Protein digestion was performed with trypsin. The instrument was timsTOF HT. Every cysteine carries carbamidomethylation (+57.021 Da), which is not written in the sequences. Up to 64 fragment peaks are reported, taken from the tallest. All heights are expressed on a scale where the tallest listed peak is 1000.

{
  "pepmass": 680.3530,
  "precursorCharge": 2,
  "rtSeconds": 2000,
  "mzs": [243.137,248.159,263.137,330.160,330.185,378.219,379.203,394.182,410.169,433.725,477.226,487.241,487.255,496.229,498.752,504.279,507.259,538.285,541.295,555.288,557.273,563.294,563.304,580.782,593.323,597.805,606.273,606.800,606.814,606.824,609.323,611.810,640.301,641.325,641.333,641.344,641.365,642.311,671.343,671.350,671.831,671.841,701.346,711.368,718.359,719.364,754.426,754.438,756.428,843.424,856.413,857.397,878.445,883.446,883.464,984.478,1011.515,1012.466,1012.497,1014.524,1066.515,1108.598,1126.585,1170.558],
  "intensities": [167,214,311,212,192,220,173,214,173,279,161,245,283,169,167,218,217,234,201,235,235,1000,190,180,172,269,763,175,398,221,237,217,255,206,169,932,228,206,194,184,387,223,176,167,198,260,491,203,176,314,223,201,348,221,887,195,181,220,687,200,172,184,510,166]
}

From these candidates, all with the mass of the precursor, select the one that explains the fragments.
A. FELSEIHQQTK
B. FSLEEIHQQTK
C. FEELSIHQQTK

B
Matching the b and y ions to the spectrum gives 11 for A, 13 for B and 9 for C.

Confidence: almost certain, 99%
Explained peaks:
| m/z | ion |
|---|---|
| 248.159 | y2 |
| 330.185 | b3-H2O |
| 394.182 | int(HQQ) |
| 433.725 | y7-NH3 2+ |
| 477.226 | b4 |
| 487.255 | y4-NH3 |
| 504.279 | y4 |
| 563.294 | y9 2+ |
| 597.805 | y10-H2O 2+ |
| 606.273 | b5 |
| 606.814 | y10 2+ |
| 641.333 | y5 |
| 671.343 | precursor-H2O 2+ |
| 671.831 | precursor-NH3 2+ |
| 671.841 | precursor-H2O 2+ isotope |
| 701.346 | b6-H2O |
| 719.364 | b6 |
| 754.426 | y6 |
| 856.413 | b7 |
| 883.464 | y7 |
| 984.478 | b8 |
| 1012.497 | y8 |